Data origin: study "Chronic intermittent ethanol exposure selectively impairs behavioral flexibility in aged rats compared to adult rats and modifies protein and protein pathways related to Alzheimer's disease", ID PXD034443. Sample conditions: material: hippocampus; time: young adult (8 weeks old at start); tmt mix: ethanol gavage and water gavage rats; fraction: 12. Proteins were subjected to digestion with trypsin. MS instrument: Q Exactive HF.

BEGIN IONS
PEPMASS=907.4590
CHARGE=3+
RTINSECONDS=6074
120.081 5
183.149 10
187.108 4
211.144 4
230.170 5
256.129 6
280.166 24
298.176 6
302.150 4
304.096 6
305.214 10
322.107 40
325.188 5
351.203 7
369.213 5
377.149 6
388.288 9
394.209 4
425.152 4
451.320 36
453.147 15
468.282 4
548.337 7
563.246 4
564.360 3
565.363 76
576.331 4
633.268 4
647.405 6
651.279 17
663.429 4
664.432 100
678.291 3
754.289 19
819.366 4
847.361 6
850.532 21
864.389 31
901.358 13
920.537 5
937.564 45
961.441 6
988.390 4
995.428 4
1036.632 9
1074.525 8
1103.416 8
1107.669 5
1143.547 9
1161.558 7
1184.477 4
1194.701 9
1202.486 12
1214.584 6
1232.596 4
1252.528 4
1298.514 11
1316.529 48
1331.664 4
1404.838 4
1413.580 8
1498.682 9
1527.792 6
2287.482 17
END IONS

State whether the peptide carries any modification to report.
Yes, as follows: oxidation on M3 and a TMTpro tag on K23.

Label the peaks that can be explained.
- imm(F), 120.081
- int(PL-CO), 183.149
- int(VS), 187.108
- int(PL), 211.144
- int(PLS-H2O), 280.166
- int(PLS), 298.176
- int(PGF), 302.150
- b3-H2O, 304.096
- whole tag, 305.214
- b3, 322.107
- int(NPL), 325.188
- int(PLSA), 369.213
- a4, 425.152
- y1, 451.320
- b4, 453.147
- int(PLSAV), 468.282
- y2-NH3, 548.337
- y2, 565.363
- y3-NH3, 647.405
- int(PGFFSD), 651.279
- y3, 664.432
- b7, 754.289
- y5, 850.532
- b8, 901.358
- y6-NH3, 920.537
- y6, 937.564
- b9, 988.390
- y7, 1036.632
- b10, 1103.416
- y8, 1107.669
- b11-H2O, 1184.477
- y9, 1194.701
- b11, 1202.486
- b12-CH4SO, 1252.528
- b12-H2O, 1298.514
- b12, 1316.529
- y11, 1404.838
- b13, 1413.580

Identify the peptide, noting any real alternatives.
SSM(ox)MPGFFSDVNPLSAVSSVVNK(tmtpro)
Reliability: 0.99

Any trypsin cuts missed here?
Zero.

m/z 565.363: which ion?
m/z 565.363 is y2: the last 2 residues (NK), charge 1+.

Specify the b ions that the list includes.
b3, b4, b7, b8, b9, b10, b11, b12 and b13.

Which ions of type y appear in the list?
y1, y2, y3, y5, y6, y7, y8, y9 and y11.